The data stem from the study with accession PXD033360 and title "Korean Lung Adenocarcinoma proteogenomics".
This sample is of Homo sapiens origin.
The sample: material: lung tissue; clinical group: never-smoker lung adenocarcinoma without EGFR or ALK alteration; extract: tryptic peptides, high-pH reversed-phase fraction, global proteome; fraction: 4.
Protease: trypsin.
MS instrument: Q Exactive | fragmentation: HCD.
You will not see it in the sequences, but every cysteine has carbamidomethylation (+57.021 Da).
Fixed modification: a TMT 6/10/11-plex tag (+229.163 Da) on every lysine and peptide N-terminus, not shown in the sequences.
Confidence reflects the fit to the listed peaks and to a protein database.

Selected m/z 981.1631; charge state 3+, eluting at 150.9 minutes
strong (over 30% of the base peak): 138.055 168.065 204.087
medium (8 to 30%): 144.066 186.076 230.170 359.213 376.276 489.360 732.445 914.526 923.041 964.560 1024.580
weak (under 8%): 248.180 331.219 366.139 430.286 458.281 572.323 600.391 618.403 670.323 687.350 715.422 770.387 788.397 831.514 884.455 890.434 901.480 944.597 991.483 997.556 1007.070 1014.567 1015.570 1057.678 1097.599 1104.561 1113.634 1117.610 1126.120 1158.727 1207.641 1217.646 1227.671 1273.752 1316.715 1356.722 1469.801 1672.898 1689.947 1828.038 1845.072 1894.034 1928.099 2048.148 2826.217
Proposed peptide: EVNDTLLVNELK plus an N-glycan near 1095 Da; its composition is open, taking the precursor as the M+1 isotope peak
Certainty: 0.90
Measured neutral mass: 2940.467 Da
Annotated peaks: 138.055 HexNAc fragment oxonium, 144.066 HexNAc fragment oxonium, 168.065 HexNAc-2H2O oxonium, 186.076 HexNAc-H2O oxonium, 204.087 HexNAc oxonium, 230.170 whole tag, 331.219 a1, 359.213 b1, 366.139 HexHexNAc oxonium, 376.276 y1, 430.286 a2, 458.281 b2, 489.360 y2, 572.323 b3, 600.391 y3-H2O, 618.403 y3, 670.323 b4-NH3, 687.350 b4, 715.422 y4-NH3, 732.445 y4, 770.387 b5-H2O, 788.397 b5, 831.514 y5, 884.455 b6-NH3, 901.480 b6, 923.041 Y0^2, 944.597 y6, 1014.567 b7, 1024.580 Y1^2, 1057.678 y7, 1113.634 b8, 1126.120 Y2^2, 1158.727 y8, 1227.671 b9, 1273.752 y9, 1356.722 b10, 1469.801 b11, 1845.072 Y0, 2048.148 Y1